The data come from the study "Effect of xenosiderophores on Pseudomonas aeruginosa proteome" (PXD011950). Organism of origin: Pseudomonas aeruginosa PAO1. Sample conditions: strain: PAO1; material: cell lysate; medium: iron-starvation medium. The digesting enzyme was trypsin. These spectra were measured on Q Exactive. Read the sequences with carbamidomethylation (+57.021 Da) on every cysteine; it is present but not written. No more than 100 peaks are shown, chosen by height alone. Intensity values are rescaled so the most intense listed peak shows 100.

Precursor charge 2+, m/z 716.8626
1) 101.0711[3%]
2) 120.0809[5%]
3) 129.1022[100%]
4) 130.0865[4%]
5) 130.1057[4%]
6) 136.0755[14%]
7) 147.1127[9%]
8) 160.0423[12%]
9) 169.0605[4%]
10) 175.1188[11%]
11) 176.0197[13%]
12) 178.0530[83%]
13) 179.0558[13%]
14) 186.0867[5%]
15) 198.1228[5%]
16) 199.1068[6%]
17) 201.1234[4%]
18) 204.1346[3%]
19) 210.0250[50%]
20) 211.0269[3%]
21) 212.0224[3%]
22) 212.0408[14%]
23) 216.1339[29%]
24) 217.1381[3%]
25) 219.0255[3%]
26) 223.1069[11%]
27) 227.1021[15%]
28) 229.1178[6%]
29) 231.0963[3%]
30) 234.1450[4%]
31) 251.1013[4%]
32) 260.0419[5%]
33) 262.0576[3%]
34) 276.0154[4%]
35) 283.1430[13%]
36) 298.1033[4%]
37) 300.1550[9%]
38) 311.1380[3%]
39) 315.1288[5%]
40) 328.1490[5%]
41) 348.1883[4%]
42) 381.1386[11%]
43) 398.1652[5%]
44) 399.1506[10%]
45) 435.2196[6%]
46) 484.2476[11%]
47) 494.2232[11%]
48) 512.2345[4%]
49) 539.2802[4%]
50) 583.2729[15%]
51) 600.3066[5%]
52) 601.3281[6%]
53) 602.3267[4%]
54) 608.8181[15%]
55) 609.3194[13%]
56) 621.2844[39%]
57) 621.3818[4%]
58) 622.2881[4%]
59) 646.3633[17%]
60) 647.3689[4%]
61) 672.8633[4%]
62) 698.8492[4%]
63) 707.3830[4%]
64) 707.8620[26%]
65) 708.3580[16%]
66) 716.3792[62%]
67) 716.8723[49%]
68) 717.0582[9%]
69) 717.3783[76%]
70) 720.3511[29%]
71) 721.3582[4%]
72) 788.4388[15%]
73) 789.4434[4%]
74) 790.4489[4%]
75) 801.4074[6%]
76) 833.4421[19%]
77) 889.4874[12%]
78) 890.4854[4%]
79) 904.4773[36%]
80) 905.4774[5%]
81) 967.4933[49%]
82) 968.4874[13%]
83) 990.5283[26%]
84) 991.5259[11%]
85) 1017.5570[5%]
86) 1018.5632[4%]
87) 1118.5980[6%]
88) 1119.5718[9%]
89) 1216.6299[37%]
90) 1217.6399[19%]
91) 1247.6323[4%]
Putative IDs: {"QGETLALVGESGSGK": 0.90}
Elemental formula: C59H101N17O24
Precursor error: -6.9 ppm
Bonds covered: 11 of 14
Precursor neutral mass: 1431.711 Da
Order taken from the database: Q1-G2, G9-E10, G12-S13
Peak labels: y1-H2O+ (129.10); precursor++ M+1 (717.38); precursor++ (716.87); y7+ (621.28); y10+ (904.48); y8+ (720.35); precursor-H2O++ (707.86); y9+ (833.44); precursor-H2O++ M+1 (708.36); b6-NH3+ (583.27); b4-NH3+ (399.15); y1+ (147.11); y5+ (435.22); y12+ (1118.60); b6+ (600.31); y11+ (1017.56); b3+ (315.13); b4-H2O+ (398.17); b2+ (186.09); y10+ M+1 (905.48); y8+ M+1 (721.36); y13+ (1247.63); y4+ (348.19); y11+ M+1 (1018.56); b2-NH3+ (169.06); y1-NH3+ (130.09); b3-NH3+ (298.10); y1-H2O+ M+1 (130.11); b5-NH3+ (512.23); y7+ M+1 (622.29); y2+ (204.13); a1+ (101.07)